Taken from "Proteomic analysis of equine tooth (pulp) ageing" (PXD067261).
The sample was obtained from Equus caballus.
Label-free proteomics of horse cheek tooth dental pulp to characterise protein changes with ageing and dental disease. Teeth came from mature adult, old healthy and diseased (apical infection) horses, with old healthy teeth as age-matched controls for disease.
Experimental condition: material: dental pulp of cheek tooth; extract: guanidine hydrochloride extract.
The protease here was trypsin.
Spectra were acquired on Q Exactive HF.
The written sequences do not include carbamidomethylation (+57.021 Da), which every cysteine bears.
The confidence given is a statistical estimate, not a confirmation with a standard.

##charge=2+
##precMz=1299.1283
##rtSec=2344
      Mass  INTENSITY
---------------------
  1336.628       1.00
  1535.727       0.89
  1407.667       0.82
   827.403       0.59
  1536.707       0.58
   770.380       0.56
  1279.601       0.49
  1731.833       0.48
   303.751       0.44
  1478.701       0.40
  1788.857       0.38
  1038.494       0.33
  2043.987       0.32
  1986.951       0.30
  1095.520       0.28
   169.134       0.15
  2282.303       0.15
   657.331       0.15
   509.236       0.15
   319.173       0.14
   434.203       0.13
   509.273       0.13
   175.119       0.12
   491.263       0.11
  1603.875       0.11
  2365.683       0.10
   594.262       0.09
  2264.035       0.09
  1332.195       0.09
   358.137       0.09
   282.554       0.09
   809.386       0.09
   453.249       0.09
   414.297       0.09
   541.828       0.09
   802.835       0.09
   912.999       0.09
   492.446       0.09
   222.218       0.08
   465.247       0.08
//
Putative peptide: GENGPVGPTGPVGAAGPSGPNGP(ox)P(ox)GPAGSR
Reliability: 65%
Neutral mass: 2596.242 Da
Fragment annotation: 175.119 -> y1 | 319.173 -> y3 | 358.137 -> b4 | 453.249 -> int(PVGAAG) | 509.236 -> int(P(ox)P(ox)GPAG) | 509.273 -> int(PVGPTG) | 594.262 -> b7-NH3 | 657.331 -> y7 | 770.380 -> y8 | 809.386 -> b9 | 827.403 -> y9 | 1038.494 -> y11 | 1095.520 -> y12 | 1279.601 -> y14 | 1336.628 -> y15 | 1407.667 -> y16 | 1478.701 -> y17 | 1535.727 -> y18 | 1731.833 -> y20 | 1788.857 -> y21 | 1986.951 -> y23 | 2043.987 -> y24